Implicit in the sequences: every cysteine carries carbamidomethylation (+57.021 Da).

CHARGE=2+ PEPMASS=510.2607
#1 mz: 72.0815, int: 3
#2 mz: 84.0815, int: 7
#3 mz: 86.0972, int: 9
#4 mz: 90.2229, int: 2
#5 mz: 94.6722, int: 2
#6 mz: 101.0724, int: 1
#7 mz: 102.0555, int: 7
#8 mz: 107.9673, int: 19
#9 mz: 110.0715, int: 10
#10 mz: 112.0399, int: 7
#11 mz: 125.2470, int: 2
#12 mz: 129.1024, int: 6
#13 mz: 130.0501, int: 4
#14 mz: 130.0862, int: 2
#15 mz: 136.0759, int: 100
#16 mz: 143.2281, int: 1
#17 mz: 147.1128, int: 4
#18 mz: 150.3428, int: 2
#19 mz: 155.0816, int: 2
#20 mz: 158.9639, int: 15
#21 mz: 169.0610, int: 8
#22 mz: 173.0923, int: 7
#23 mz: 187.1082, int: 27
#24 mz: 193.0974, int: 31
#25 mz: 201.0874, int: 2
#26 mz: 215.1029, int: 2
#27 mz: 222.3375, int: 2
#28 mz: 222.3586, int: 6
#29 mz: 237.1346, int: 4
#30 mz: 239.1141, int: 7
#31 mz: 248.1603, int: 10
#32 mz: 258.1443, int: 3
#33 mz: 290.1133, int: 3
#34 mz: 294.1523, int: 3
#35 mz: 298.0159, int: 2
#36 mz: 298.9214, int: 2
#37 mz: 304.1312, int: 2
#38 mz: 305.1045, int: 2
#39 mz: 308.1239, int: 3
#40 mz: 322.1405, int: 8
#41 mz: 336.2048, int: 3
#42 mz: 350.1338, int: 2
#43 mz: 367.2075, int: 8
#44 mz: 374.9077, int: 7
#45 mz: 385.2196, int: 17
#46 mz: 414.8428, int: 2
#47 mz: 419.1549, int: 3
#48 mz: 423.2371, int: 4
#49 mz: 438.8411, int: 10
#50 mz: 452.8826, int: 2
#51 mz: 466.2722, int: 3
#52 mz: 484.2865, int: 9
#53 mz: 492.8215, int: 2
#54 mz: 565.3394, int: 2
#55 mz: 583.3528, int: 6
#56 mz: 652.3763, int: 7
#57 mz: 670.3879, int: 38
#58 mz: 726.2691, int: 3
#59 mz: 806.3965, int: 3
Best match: (+42.01)-SGYSVVHTK (confident, 99%)
Modified residues: acetylation on the N-terminus; Elemental formula: C45H70N12O15; Cleavages seen: 7 of 8; Protein: Uncharacterized protein (BJF96_g7005, A0A444S247); Location: 2-10; Organism: Verticillium dahliae; Order not shown by the fragments: G2-Y3
Peaks accounted for: imm(V) at 72.0815, imm(K-NH3) at 84.0815, a1 at 102.0555, imm(H) at 110.0715, y1-H2O at 129.1024, b1 at 130.0501, y1-NH3 at 130.0862, imm(Y) at 136.0759, y1 at 147.1128, b2-H2O at 169.0610, internal SV at 187.1082, internal VH at 237.1346, internal HT at 239.1141, y2 at 248.1603, internal GYS-H2O at 290.1133, internal GYS at 308.1239, a3 at 322.1405, internal VVH at 336.2048, b3 at 350.1338, y3-H2O at 367.2075, y3 at 385.2196, b4-H2O at 419.1549, internal SVVH at 423.2371, y4-H2O at 466.2722, y4 at 484.2865, y5-H2O at 565.3394, y5 at 583.3528, y6-H2O at 652.3763, y6 at 670.3879

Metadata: Organism: Verticillium dahliae JR2. Mycelium grown 5 days in potato dextrose medium; protein extraction, GFP-Trap agarose pull-down, chloroform-methanol extraction, trypsin digest with RapiGest, StageTip cleanup; nanoLC-MS/MS on Q Exactive HF (HCD), MaxQuant/Perseus label-free analysis. The sample: strain: JR2; material: mycelium; medium: potato dextrose medium; time: 5 days growth; extract: GFP-Trap pull-down eluate. The protease used was trypsin. Acquired on Q Exactive HF. The software merged each recognised isotope cluster into one peak at charge 1.